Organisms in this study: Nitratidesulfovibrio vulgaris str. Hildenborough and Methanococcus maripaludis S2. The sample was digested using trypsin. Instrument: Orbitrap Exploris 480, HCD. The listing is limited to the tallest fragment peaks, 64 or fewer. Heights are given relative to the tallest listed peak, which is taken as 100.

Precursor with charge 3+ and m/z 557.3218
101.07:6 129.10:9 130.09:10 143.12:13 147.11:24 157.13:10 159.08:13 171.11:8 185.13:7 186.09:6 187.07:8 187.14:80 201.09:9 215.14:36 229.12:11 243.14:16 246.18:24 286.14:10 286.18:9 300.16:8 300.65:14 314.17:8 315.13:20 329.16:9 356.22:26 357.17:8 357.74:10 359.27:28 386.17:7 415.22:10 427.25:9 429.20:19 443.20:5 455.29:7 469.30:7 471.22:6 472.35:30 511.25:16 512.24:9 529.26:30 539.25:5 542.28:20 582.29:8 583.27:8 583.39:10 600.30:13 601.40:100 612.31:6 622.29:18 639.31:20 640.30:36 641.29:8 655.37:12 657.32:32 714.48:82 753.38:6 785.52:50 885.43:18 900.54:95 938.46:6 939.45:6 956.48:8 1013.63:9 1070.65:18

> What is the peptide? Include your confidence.
TLAENAGLDAIEILVK
Chance of being right: 0.99
Next best: none in contention

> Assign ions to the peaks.
129.10 [y_1-18] | 130.09 [y_1-17] | 143.12 [int. GL-28] | 147.11 [y_1] | 157.13 [int. LA-28] | 159.08 [int. DA-28] | 171.11 [int. GL] | 185.13 [int. LA] | 186.09 [int. NA] | 187.07 [int. DA] | 187.14 [a_2] | 201.09 [int. AE] | 215.14 [b_2] | 229.12 [int. LD] | 243.14 [int. IE] | 246.18 [y_2] | 286.14 [int. GLD] | 286.18 [b_3] | 300.16 [int. LDA] | 314.17 [int. LAE] | 315.13 [int. AEN] | 356.22 [int. IEI] | 357.74 [y_6^2] | 359.27 [y_3] | 386.17 [int. AENA] | 415.22 [b_4] | 427.25 [int. AIEI] | 429.20 [int. DAIE] | 455.29 [int. EILV] | 469.30 [int. IEIL] | 472.35 [y_4] | 511.25 [b_5-18] | 512.24 [b_5-17] | 529.26 [b_5] | 582.29 [b_6-18] | 583.27 [b_6-17] | 583.39 [y_5-18] | 600.30 [b_6] | 601.40 [y_5] | 639.31 [b_7-18] | 640.30 [b_7-17] | 657.32 [b_7] | 714.48 [y_6] | 753.38 [b_8-17] | 785.52 [y_7] | 885.43 [b_9] | 900.54 [y_8] | 938.46 [b_10-18] | 939.45 [b_10-17] | 956.48 [b_10] | 1013.63 [y_9] | 1070.65 [y_10]

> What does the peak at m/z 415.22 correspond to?
m/z 415.22, ion b_4, the first 4 residues (TLAE), charge 1+.

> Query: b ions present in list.
b2, b3, b4, b5, b6, b7, b9 and b10.

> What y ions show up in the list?
y1, y2, y3, y4, y5, y6, y7, y8, y9 and y10.